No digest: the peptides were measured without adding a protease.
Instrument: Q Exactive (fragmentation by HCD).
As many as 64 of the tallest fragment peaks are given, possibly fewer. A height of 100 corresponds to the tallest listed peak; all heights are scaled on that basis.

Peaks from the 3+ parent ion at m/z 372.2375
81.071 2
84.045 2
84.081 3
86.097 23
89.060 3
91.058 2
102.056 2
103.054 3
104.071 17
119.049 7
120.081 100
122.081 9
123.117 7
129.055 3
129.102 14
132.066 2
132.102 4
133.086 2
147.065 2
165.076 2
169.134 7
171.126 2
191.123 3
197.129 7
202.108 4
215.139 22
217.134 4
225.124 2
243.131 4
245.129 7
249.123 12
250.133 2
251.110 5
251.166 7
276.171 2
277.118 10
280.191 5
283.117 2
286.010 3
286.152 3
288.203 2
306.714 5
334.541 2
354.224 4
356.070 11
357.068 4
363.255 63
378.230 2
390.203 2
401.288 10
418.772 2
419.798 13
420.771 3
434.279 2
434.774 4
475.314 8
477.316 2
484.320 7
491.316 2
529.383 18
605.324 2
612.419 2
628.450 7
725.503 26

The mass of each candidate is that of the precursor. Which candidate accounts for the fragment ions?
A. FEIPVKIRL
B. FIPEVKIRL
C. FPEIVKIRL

A, FEIPVKIRL. Matched fragment ions of the b and y series: 11 for A, 6 for B and 7 for C.

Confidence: 99%
Explained peaks: imm. E-H2O (84.045); imm. K-NH3 (84.081); imm. L/I (86.097); imm. E (102.056); imm. F (120.081); y1 (132.102); int(PV-CO) (169.134); int(PV) (197.129); a2 (249.123); b2 (277.118); y2 (288.203); y6^2 (363.255); b3 (390.203); y3 (401.288); y7^2 (419.798); y8-H2O^2 (475.314); y8^2 (484.320); y4 (529.383); y5 (628.450); y6 (725.503)